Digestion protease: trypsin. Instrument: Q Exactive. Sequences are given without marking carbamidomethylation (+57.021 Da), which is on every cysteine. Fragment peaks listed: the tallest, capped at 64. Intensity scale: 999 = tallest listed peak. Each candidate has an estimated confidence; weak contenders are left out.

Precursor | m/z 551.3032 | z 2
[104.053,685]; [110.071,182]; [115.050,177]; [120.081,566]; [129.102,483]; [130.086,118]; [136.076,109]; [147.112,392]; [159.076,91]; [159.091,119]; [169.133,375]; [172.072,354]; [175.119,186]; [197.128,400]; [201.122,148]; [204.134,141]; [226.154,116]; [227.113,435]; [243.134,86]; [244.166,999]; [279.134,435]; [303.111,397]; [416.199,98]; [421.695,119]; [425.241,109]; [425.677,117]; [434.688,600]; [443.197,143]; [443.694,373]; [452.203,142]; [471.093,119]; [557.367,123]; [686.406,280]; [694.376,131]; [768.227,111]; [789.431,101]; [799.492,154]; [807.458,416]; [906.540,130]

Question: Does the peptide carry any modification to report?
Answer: Yes, report carbamylation on the N-terminus.

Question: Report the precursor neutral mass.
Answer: (m/z − 1.00728) × 2 = 1100.592 Da.

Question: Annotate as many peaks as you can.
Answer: 147.112 y1 +K | 244.166 y2 +P | 557.367 y5 +VTI | 686.406 y6 +E | 799.492 y7 +L | 115.050 b1 +[Carbamyl]-A | 172.072 b2 +G | 303.111 b3 +M | 416.199 b4 +L | 129.102 y1-H2O | 130.086 y1-NH3 | 226.154 y2-H2O | 104.053 M immonium

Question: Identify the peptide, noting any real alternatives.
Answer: [Carbamyl]-AGMLEVTIPK
Confidence in the match: 90%
Not ruled out: nothing close

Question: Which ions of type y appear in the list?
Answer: y1, y2, y5, y6 and y7.

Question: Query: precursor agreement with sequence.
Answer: Theoretical m/z 551.3023; mass error +1.7 ppm.